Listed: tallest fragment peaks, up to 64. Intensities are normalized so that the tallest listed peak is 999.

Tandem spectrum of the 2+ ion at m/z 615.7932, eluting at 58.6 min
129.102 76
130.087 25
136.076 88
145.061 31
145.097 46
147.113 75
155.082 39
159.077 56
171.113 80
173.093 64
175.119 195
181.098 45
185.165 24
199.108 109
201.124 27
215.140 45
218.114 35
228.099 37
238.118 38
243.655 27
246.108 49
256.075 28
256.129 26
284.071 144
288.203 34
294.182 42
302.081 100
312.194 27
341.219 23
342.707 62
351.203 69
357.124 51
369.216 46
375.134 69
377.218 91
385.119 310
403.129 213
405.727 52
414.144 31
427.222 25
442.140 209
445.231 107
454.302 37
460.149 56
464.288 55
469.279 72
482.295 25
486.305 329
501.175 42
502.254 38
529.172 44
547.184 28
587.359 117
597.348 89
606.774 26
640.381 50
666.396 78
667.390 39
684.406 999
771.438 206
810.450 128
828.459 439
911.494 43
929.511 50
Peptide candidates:
#1 C(+39.99)SATGSPTPTIR: favoured
Fragment matches: 145.061: internal-GS; 145.097: internal-AT-CO; 155.082: internal-AT-H2O; 159.077: internal-SA; 171.113: internal-PT-CO; 173.093: internal-AT; 175.119: y1; 181.098: internal-PT-H2O; 199.108: internal-PT; 215.140: internal-TI; 228.099: internal-TGS-H2O; 246.108: internal-TGS; 284.071: b3-H2O; 288.203: y2; 294.182: internal-PTI-H2O; 302.081: b3; 312.194: internal-PTI; 342.707: y6++; 375.134: a4; 377.218: y7-H2O++; 385.119: b4-H2O; 403.129: b4; 405.727: y8-H2O++; 442.140: b5-H2O; 460.149: b5; 469.279: y4-NH3; 486.305: y4; 529.172: b6-H2O; 547.184: b6; 587.359: y5; 666.396: y6-H2O; 684.406: y6; 771.438: y7; 810.450: y8-H2O; 828.459: y8; 911.494: y9-H2O; 929.511: y9

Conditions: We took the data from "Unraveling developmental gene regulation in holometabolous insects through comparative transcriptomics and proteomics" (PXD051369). This one is from Bombyx mori. Conditions of this sample: material: whole animal; time: pupa, day 3 post-pupation; stage: pupa. The sample was digested using trypsin. Spectra were recorded on Orbitrap Exploris 480 using HCD fragmentation.